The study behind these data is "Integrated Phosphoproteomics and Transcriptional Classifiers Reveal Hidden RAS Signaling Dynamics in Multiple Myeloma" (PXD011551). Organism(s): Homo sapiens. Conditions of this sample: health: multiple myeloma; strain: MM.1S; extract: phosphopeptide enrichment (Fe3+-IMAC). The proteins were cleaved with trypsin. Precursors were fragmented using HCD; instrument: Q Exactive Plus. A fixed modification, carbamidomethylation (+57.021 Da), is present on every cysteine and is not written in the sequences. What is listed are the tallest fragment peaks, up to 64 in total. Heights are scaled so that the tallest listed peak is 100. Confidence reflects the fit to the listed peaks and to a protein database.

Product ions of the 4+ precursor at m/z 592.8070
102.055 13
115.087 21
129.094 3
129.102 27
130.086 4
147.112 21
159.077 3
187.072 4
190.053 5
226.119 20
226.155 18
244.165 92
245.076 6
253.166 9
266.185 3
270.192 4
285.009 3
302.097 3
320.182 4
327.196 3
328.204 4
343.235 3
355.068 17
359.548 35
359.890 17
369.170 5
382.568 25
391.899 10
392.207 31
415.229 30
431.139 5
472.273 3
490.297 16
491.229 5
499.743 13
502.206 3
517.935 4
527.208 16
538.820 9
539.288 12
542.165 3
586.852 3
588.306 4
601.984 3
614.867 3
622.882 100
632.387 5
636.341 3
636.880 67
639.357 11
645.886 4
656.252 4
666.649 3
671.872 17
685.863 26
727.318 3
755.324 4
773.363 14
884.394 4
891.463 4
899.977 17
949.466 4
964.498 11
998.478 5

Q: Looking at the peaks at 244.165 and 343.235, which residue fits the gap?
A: Peak-to-peak difference 99.070; matches valine (V), residue mass 99.068.

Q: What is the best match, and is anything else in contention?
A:
#1 LRKGS[Phospho]DALRPPVPQGEDEVPK, probability 99%

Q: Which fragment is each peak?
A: 102.055 [immonium E] | 129.102 [y1-H2O] | 130.086 [y1-NH3] | 147.112 [y1] | 159.077 [int DA-CO] | 187.072 [int DA] | 226.119 [int PQ] | 226.155 [y2-H2O] | 244.165 [y2] | 245.076 [int ED] | 253.166 [b2-NH3] | 270.192 [b2] | 302.097 [int GED] | 320.182 [b6-H3PO4^2+] | 343.235 [y3] | 369.170 [b6^2+] | 392.207 [b10^3+] | 431.139 [int GEDE] | 472.273 [y4] | 490.297 [b9-H3PO4^2+] | 491.229 [y9-NH3^2+] | 499.743 [y9^2+] | 527.208 [int PQGED] | 538.820 [b10-H3PO4^2+] | 539.288 [b9^2+] | 588.306 [precursor-H2O^4+] | 636.341 [b11^2+] | 636.880 [b12-H3PO4^2+] | 639.357 [b6-H3PO4] | 656.252 [int PQGEDE] | 685.863 [b12^2+] | 773.363 [y7] | 884.394 [y8-NH3] | 891.463 [b16^2+] | 899.977 [b17-H3PO4^2+] | 964.498 [b18-H3PO4^2+] | 998.478 [y9]

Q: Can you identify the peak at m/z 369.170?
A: m/z 369.170 is b6^2+: the first 6 residues (LRKGSD), charge 2+.

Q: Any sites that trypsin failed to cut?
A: 2: after R2 and K3.

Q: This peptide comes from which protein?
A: EH domain-binding protein 1-like protein 1 (EHBP1L1, Q8N3D4), residues 306 to 326.